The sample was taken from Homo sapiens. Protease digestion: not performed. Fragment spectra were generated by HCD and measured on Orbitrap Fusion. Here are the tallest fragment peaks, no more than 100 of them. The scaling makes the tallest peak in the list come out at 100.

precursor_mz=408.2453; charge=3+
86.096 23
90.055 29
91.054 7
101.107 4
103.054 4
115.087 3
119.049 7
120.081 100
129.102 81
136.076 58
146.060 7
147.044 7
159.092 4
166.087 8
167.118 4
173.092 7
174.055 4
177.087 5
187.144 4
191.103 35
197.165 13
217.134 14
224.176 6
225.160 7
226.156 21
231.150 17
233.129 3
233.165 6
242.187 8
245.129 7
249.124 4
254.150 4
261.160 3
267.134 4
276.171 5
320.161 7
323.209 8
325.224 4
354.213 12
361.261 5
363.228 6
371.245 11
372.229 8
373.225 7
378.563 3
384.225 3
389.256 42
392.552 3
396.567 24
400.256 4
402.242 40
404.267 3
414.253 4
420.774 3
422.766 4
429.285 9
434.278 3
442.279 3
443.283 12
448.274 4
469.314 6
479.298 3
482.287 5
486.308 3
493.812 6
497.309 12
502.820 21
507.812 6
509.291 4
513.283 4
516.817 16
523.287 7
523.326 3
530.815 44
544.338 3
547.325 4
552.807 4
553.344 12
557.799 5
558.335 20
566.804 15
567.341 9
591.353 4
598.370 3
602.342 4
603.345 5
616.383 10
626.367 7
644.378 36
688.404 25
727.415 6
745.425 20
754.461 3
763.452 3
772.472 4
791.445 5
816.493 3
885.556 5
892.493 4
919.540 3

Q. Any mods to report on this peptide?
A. No, none.

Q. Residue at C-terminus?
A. Alanine (A).

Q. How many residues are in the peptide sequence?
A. A total of 11 residues.

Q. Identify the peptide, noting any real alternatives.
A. KLFPKGTIFTA (very strong)

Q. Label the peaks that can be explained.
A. 120.081 immonium F, 389.256 b(3), 402.242 prec-H2O+++, 644.378 internal PKGTIF, 191.103 y(2), 90.055 y(1), 86.096 immonium L/I, 558.335 b(10)-H2O++, 516.817 b(9)++, 443.283 b(8)++, 497.309 internal PKGTI, 371.245 b(3)-H2O, 567.341 b(10)++, 242.187 b(2), 372.229 b(3)-NH3, 225.160 b(2)-NH3, 373.225 internal FPK, 173.092 y(2)-H2O, 320.161 y(3)-H2O, 224.176 b(2)-H2O, 507.812 b(9)-H2O++, 361.261 a(3), 885.556 b(8), 101.107 a(1), 400.256 internal KGTI, 772.472 b(7), 486.308 b(4), 384.225 internal PKGT, 754.461 b(7)-H2O, 434.278 b(8)-H2O++

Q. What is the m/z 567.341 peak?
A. You are looking at b(10)++ at m/z 567.341, which corresponds to the first 10 residues (KLFPKGTIFT), charge 2+.

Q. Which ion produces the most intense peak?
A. Identity of m/z 120.081: immonium F - the immonium ion of phenylalanine.